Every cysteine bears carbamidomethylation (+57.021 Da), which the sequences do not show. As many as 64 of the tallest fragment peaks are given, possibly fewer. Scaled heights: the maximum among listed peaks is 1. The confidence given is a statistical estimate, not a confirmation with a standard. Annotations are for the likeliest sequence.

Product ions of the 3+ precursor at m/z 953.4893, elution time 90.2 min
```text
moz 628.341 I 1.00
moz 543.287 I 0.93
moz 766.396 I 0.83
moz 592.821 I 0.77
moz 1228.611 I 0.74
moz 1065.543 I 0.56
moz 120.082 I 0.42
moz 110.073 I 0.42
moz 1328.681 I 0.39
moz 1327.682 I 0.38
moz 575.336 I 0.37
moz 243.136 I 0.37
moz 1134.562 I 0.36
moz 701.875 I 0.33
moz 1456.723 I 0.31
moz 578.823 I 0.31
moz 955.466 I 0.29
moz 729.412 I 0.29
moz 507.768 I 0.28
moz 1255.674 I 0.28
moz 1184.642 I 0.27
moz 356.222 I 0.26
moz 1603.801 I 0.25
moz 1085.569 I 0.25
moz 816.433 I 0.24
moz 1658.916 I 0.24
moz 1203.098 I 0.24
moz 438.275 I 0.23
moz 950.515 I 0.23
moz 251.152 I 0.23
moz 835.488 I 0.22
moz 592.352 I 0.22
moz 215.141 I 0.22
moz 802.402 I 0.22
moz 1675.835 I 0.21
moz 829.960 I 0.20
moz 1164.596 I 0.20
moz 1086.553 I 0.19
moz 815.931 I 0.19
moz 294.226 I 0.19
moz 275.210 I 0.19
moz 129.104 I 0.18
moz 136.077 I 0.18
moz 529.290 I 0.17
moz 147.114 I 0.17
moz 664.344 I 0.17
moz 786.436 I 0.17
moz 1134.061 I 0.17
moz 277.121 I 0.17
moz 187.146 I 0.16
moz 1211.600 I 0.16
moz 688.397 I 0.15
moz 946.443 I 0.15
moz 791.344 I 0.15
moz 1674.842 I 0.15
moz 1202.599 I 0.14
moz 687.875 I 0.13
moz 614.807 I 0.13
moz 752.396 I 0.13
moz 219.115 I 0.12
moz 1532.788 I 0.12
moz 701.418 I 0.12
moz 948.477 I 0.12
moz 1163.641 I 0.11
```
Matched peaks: {"147.114": "y1 +K", "275.210": "y2 +K", "438.275": "y3 +Y", "575.336": "y4 +H", "835.488": "y6 +FL", "950.515": "y7 +D", "1065.543": "y8 +D", "1228.611": "y9 +Y", "614.807": "y9++", "1327.682": "y10 +V", "664.344": "y10++", "1456.723": "y11 +E", "1603.801": "y12 +F", "802.402": "y12++", "1674.842": "y13 +A", "1134.061": "y19++", "1202.599": "y20++ +H", "243.136": "b2 +LE", "356.222": "b3 +L", "592.352": "b5 +VH", "729.412": "b6 +H", "786.436": "b7 +G", "507.768": "b9++ +PM", "1085.569": "b10 +A", "543.287": "b10++", "1184.642": "b11 +V", "592.821": "b11++", "1255.674": "b12 +A", "628.341": "b12++", "701.875": "b13++ +F", "766.396": "b14++ +E", "815.931": "b15++ +V", "129.104": "y1-H2O", "215.141": "a2", "701.418": "a6", "219.115": "int AF", "251.152": "int LH", "277.121": "int FE", "110.073": "imm(H)", "120.082": "imm(F)", "136.077": "imm(Y)", "816.433": "b15++ isotope", "1134.562": "y19++ isotope", "1203.098": "y20++ isotope", "1328.681": "y10 isotope", "1675.835": "y13 isotope"}
Putative peptide: LELVHHGPMAVAFEVYDDFLHYKK
Confidence: 0.99
Runners-up: n/a
Formula: C135H196N32O35S; Precursor mass error: +7.0 ppm; Intensity explained: 82%; Backbone bonds with an ion: 20 of 23; Protein match: Dipeptidyl peptidase 1 (CTSC, P53634); Protein positions: 362-385; Observed mass: 2857.446 Da; Residues the ladder does not order: L1-E2, P8-M9, F19-L20

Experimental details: The sample originates from Homo sapiens. Sample conditions: extract: whole proteome; method: triplex SILAC (light/medium/heavy), basic reversed-phase fractionation, Q Exactive; silac mix: light lenalidomide 1 uM, medium lenalidomide 10 uM, heavy DMSO; fraction: 03. The peptides come from proteins digested with trypsin. Peptides were fragmented with HCD.